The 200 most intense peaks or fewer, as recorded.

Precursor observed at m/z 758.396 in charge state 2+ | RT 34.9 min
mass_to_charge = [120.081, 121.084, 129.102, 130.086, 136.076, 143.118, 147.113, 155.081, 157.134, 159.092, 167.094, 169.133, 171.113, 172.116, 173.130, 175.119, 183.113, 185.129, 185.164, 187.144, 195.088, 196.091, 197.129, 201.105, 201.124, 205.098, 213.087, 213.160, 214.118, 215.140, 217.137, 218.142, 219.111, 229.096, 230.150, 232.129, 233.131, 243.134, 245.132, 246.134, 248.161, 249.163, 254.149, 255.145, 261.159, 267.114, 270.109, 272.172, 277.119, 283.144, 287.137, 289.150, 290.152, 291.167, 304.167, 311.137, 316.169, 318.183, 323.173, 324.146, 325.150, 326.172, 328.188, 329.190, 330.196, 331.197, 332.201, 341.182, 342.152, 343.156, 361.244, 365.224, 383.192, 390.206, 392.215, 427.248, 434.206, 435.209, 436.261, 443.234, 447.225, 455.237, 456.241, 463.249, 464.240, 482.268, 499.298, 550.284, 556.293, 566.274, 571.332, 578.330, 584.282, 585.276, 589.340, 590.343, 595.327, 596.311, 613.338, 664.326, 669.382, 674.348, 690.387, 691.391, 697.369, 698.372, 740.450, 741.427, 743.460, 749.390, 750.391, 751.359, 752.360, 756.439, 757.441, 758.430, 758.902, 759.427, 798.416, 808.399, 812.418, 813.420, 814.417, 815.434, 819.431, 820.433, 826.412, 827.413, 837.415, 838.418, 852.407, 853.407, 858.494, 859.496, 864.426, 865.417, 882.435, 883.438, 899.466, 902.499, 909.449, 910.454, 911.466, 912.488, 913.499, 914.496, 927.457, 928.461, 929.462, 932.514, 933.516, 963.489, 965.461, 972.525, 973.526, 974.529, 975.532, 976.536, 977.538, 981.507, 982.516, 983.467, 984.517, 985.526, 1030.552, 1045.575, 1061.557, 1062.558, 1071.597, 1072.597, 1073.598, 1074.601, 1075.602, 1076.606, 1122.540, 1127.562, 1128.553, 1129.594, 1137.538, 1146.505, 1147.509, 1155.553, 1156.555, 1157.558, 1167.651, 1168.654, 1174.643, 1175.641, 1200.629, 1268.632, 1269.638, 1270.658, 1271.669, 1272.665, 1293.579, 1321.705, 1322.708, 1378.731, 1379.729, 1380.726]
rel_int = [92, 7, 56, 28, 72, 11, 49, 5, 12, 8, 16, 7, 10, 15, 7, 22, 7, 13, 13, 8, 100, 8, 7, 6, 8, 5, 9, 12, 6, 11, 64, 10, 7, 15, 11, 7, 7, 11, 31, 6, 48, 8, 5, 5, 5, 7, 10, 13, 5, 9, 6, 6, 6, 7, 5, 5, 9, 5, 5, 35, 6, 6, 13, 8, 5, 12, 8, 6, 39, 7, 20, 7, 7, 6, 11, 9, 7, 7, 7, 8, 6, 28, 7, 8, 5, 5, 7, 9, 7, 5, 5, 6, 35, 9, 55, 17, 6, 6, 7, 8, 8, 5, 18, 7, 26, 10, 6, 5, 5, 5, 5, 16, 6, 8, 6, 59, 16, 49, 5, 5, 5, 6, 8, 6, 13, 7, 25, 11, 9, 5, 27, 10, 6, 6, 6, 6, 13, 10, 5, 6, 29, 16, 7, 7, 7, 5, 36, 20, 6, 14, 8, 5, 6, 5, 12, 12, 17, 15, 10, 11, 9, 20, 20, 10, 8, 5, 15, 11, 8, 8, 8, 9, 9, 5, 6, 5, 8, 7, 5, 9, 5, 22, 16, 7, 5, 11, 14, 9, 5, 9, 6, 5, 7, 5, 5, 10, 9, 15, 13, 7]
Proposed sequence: HGFLEIETPMLTK (0.99)
Modifications: none; Matched intensity: 51%; Neutral mass: 1514.777 Da; Order not fixed by the main ion series: P9-M10
Peak annotations: 147.113 (y1 +K); 248.161 (y2 +T); 361.244 (y3 +L); 589.340 (y5 +PM); 690.387 (y6 +T); 819.431 (y7 +E); 932.514 (y8 +I); 1061.557 (y9 +E); 1174.643 (y10 +L); 1321.705 (y11 +F); 1378.731 (y12 +G); 195.088 (b2 +HG); 455.237 (b4 +FL); 584.282 (b5 +E); 697.369 (b6 +I); 826.412 (b7 +E); 927.457 (b8 +T); 1155.553 (b10 +PM); 1268.632 (b11 +L); 129.102 (y1-H2O); 130.086 (y1-NH3); 230.150 (y2-H2O); 571.332 (y5-H2O); 324.146 (b3-H2O); 566.274 (b5-H2O); 808.399 (b7-H2O); 909.449 (b8-H2O); 1137.538 (b10-H2O); 167.094 (a2); 427.248 (a4); 556.293 (a5); 798.416 (a7); 899.466 (a8); 1127.562 (a10); 749.390 (parent-H2O++); 187.144 (internal LT-CO); 197.129 (internal LT-H2O); 205.098 (internal GF); 215.140 (internal LT); 217.137 (internal ML-CO); 243.134 (internal LE); 245.132 (internal ML); 261.159 (internal FL); 318.183 (internal GFL); 390.206 (internal FLE); 443.234 (internal TPML); 447.225 (internal GFLE); 120.081 (immonium F); 121.084 (immonium F isotope); 196.091 (b2 isotope); 218.142 (internal ML-CO isotope); 246.134 (internal ML isotope); 249.163 (y2 isotope); 325.150 (b3-H2O isotope); 456.241 (b4 isotope); 590.343 (y5 isotope); 691.391 (y6 isotope); 698.372 (b6 isotope); 820.433 (y7 isotope); 827.413 (b7 isotope); 910.454 (b8-H2O isotope); 928.461 (b8 isotope); 929.462 (b8 2nd isotope); 933.516 (y8 isotope); 1062.558 (y9 isotope); 1156.555 (b10 isotope); 1157.558 (b10 2nd isotope); 1175.641 (y10 isotope); 1269.638 (b11 isotope); 1322.708 (y11 isotope); 1379.729 (y12 isotope); 1380.726 (y12 2nd isotope)

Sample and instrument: Protein cleavage by trypsin. Fragmentation: HCD; instrument: Q Exactive HF.